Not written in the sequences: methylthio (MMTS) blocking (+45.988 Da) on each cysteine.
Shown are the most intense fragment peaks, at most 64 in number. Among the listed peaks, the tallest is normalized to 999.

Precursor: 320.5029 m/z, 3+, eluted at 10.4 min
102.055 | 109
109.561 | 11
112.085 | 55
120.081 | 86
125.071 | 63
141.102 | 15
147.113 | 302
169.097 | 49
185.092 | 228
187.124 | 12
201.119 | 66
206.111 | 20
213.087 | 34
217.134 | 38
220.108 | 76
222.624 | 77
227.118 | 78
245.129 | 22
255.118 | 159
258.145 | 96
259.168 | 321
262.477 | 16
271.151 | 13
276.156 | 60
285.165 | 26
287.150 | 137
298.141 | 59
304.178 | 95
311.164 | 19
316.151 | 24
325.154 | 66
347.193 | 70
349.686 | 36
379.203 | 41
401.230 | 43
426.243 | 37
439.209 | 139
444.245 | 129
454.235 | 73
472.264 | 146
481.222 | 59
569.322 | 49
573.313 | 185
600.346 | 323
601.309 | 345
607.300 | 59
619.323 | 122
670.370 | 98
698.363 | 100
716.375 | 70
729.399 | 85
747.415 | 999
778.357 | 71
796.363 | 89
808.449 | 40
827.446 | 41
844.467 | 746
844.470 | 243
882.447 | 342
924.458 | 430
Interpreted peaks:
147.113 y1 +K
276.156 y2 +E
347.193 y3 +A
444.245 y4 +P
222.624 y4^2
600.346 y5 +R
747.415 y6 +F
844.467 y7 +P
213.087 b2 +DP
258.145 y2-18
729.399 y6-18
827.446 y7-17
796.363 b7-17
185.092 a2
141.102 internal PA-28
169.097 internal PA
217.134 internal PF-28
245.129 internal PF
298.141 internal PAE
304.178 internal FR
401.230 internal PFR
472.264 internal FRPA
569.322 internal PFRPA
698.363 internal PFRPAE
102.055 immonium E
120.081 immonium F
Candidate sequences:
1. DPFRPAEK, high, 99%
Modifications: none; Theoretical neutral mass: 958.4872 Da; Precursor error: -0.4 ppm; Intensity explained: 54%; Backbone bonds with an ion: 7 of 7; Order not fixed by the main ion series: none

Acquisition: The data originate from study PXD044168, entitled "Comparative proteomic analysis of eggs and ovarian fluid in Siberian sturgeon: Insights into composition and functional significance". The biological material was derived from Acipenser baerii. Egg proteins extracted in urea/CHAPS lysis buffer; FASP digestion with TCEP/MMTS and trypsin; Evosep One 88 min gradient on C18 AQ column; Orbitrap Exploris 480 data-dependent acquisition, top 40, HCD NCE 30%. For digestion, trypsin was used. Source instrument: Orbitrap Exploris 480.